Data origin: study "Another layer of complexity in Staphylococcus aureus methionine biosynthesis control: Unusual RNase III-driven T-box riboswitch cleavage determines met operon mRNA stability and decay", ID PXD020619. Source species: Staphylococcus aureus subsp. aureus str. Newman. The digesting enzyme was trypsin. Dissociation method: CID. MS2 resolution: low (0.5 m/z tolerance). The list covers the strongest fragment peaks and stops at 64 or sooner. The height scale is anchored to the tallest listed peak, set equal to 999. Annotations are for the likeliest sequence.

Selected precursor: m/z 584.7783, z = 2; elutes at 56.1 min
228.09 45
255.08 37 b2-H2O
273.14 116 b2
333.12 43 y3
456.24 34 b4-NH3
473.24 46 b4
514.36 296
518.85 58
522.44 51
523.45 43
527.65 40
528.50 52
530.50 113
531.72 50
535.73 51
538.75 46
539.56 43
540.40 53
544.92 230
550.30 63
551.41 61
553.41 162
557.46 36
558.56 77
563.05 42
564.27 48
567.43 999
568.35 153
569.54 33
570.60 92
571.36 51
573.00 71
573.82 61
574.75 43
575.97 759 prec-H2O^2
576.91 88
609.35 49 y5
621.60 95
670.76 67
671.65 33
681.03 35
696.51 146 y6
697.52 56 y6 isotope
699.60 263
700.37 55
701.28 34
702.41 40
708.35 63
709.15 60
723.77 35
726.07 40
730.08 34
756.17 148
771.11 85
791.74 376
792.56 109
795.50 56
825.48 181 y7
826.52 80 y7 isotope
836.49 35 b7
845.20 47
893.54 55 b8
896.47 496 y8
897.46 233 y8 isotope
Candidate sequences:
* [Carbamidomethyl]-NTAESYLGEK (0.40)
Measured neutral mass: 1167.542 Da